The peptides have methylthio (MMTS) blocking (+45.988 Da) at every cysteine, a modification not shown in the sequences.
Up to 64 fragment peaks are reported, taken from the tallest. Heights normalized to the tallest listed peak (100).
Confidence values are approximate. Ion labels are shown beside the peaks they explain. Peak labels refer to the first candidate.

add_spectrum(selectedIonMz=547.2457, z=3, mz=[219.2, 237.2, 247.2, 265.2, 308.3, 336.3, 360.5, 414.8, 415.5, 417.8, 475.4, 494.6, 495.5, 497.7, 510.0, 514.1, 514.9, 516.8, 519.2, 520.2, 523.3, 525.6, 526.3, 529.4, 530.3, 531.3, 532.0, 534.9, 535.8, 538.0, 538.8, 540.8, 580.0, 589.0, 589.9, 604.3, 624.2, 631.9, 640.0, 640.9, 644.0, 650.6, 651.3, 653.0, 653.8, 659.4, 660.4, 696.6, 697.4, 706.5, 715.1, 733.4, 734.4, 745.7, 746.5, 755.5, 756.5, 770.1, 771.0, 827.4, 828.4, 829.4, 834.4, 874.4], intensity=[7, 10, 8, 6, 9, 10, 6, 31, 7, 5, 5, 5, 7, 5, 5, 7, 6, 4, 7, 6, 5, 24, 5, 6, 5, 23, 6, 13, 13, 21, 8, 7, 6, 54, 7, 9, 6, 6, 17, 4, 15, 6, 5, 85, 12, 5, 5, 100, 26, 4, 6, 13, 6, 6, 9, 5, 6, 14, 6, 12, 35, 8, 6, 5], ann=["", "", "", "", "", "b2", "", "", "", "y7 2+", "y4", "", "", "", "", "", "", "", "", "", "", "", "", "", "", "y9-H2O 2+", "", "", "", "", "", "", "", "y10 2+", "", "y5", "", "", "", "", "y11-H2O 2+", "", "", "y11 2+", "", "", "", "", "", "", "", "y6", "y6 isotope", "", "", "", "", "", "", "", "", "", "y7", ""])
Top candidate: CWKPNMTEEEAKK (99%)
Formula: C69H110N18O22S3
Protein: proteasome endopeptidase complex (BEMITA_LOCUS11735, A0A9P0F885)
Location: 180-192
Observed mass: 1638.715 Da
Stretches of unproven order: C1-W2, P4-M6, E10-K13

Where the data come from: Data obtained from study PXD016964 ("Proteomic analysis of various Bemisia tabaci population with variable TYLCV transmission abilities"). The sample was prepared from Bemisia tabaci. Experimental condition: material: whole adult insects; medium: cotton seedlings. Cleaved with trypsin. The experiment used LTQ Orbitrap Velos as its mass spectrometer. Fragment tolerance: 0.5 m/z.